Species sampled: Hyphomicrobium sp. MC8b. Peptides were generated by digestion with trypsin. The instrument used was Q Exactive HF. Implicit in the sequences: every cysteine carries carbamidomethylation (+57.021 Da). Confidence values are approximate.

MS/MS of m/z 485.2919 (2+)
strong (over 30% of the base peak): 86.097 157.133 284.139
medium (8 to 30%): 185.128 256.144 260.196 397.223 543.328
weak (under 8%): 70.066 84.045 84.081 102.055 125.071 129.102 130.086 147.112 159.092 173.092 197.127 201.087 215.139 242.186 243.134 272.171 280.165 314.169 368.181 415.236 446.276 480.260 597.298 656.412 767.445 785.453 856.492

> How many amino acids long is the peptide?
Residue count: 8.

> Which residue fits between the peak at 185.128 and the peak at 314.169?
With a residue mass of 129.043, glutamate (E) matches the gap of 129.041.

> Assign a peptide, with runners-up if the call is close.
LAELPWLK (confident)

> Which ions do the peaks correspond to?
86.097 = imm. L/I, 157.133 = a2, 284.139 = internal-PW, 543.328 = y4, 185.128 = b2, 256.144 = internal-PW-CO, 397.223 = internal-LPW, 260.196 = y2, 70.066 = imm. P, 314.169 = b3, 201.087 = internal-AE, 446.276 = y3, 147.112 = y1, 129.102 = y1-H2O, 656.412 = y5, 102.055 = imm. E, 243.134 = internal-EL, 84.081 = imm. K-NH3, 215.139 = internal-EL-CO, 130.086 = y1-NH3, 856.492 = y7, 242.186 = y2-H2O, 785.453 = y6, 272.171 = y4^2, 159.092 = imm. W, 767.445 = y6-H2O, 173.092 = internal-AE-CO, 84.045 = imm. E-H2O

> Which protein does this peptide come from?
cysteine desulfurase (SAMN04488557_0947, A0A1I7N0K4, Hyphomicrobium facile), residues 337 to 344; number of other genes with the same peptide: 1.

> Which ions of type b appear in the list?
b2 and b3.

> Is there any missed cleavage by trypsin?
Missed cleavages: none.

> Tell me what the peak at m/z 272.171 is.
m/z 272.171 is assigned as y4^2, that is, the last 4 residues (PWLK), charge 2+.